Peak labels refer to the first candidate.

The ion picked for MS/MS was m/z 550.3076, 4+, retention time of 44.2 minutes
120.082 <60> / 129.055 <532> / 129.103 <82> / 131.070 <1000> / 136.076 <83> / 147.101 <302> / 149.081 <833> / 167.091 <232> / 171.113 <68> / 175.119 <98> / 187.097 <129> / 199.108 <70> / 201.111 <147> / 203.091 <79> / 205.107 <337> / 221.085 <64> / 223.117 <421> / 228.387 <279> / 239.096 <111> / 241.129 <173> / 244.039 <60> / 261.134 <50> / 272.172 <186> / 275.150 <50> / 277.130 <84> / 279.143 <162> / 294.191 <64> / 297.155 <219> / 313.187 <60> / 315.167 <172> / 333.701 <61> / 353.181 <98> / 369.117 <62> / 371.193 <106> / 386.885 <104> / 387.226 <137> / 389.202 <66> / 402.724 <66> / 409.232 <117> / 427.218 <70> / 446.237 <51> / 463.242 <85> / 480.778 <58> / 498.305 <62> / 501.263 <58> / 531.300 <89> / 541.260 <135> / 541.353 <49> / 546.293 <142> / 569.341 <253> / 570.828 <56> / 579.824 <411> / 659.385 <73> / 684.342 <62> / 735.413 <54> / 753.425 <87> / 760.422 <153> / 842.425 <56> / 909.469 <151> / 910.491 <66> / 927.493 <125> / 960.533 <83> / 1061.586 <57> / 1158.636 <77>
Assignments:
175.119: y1 +R
272.172: y2 +P
409.232: y3 +H
546.293: y4 +H
760.422: y6 +TI
960.533: y8 +SL
480.778: y8++
1061.586: y9 +T
531.300: y9++
1158.636: y10 +P
579.824: y10++
386.885: y10+++
498.305: b4
569.341: b5 +A
333.701: b6++ +P
753.425: b7 +S
927.493: b9 +SS
735.413: b7-H2O
What it could be:
  ERVIAPSSSLPTSLTIHHPR, 99%
Modified residues: none
Precursor mass error: +2.1 ppm
Explained intensity: 23%
Cleavages seen: 13 of 19
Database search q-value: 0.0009
Organism: Homo sapiens
Specificity: one end was not made by the enzyme
Order not shown by the fragments: E1-I4, S13-L14, T15-I16

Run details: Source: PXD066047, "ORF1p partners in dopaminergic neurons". Organisms in this study: Homo sapiens and Mus musculus. The sample: material: differentiated dopaminergic neurons. Digestion protease: trypsin. Setup: Orbitrap Exploris 480, HCD.